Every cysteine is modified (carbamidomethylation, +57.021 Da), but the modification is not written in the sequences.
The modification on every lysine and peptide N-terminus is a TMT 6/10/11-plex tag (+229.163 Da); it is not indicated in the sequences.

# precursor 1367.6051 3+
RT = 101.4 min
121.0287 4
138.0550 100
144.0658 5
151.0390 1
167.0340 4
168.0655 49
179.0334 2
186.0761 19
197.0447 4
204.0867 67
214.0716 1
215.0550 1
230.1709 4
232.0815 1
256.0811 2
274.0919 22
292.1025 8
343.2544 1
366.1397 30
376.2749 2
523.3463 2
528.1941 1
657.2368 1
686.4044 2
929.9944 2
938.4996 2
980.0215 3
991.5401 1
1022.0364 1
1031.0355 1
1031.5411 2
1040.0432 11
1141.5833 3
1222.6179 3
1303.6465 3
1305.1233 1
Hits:
- LNAENNGTFYFK plus an N-glycan near 2223 Da; its composition is open, taking the precursor as the M+2 isotope peak, probability 90%
Precursor neutral mass: 4099.793 Da
Peak labels: y1 = 376.2749, y2 = 523.3463, y3 = 686.4044, y6 = 991.5401, b1 = 343.2544, ox HexNAc fragment = 138.0550, ox HexNAc fragment = 144.0658, ox HexNAc-2H2O = 168.0655, ox HexNAc-H2O = 186.0761, ox HexNAc = 204.0867, ox HexHexNAc = 366.1397, ox Hex2HexNAc = 528.1941, Y0++ = 938.4996, Y1++ = 1040.0432, Y2++ = 1141.5833, Y3++ = 1222.6179, Y4++ = 1303.6465, intact tag = 230.1709

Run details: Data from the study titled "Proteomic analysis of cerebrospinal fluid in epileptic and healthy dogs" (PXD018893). The analysed material came from Canis lupus familiaris. Enzyme used for proteolysis: trypsin. The mass spectrometer used for acquisition was Q Exactive Plus.